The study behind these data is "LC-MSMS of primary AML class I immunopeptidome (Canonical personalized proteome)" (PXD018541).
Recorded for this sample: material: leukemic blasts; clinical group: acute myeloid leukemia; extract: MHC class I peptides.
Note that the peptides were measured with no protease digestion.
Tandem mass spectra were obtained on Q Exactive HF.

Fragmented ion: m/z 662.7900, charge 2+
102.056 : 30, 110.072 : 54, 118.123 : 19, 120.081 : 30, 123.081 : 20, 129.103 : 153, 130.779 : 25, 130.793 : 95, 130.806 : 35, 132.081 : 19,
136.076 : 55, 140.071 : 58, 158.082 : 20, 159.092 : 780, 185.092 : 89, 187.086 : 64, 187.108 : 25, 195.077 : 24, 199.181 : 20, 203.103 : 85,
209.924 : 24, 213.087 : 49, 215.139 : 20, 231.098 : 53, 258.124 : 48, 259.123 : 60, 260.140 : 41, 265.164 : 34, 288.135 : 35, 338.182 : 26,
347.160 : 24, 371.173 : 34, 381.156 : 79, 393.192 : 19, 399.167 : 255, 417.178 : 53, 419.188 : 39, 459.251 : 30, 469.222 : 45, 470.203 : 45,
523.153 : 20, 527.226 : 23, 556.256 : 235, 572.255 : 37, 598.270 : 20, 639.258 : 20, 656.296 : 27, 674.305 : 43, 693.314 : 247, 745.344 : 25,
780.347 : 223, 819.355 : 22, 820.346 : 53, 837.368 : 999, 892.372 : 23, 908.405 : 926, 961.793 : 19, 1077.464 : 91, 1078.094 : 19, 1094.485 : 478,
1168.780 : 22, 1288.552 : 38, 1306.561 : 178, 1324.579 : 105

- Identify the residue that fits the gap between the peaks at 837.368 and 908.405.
  Taking the difference yields 71.037, in agreement with alanine (A), residue mass 71.037.

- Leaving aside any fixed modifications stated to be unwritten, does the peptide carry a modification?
  The answer is no.

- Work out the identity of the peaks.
  338.182 (y2+ +RY), 469.222 (y3+ +M), 556.256 (y4+ +S), 693.314 (y5+ +H), 347.160 (y5++), 780.347 (y6+ +S), 837.368 (y7+ +G), 419.188 (y7++), 908.405 (y8+ +A), 1094.485 (y9+ +W), 598.270 (y10++ +T), 231.098 (b2+ +ET), 417.178 (b3+ +W), 572.255 (b10++), 819.355 (y7-H2O+), 820.346 (y7-NH3+), 1077.464 (y9-NH3+), 213.087 (b2-H2O+), 399.167 (b3-H2O+), 470.203 (b4-H2O+), 527.226 (b5-H2O+), 102.056 (a1+), 203.103 (a2+), 1324.579 (prec+), 258.124 (internal-WA), 260.140 (internal-TW-CO), 288.135 (internal-TW), 110.072 (imm(H)), 136.076 (imm(Y)), 159.092 (imm(W))

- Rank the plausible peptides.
  ETWAGSHSMRY - 99%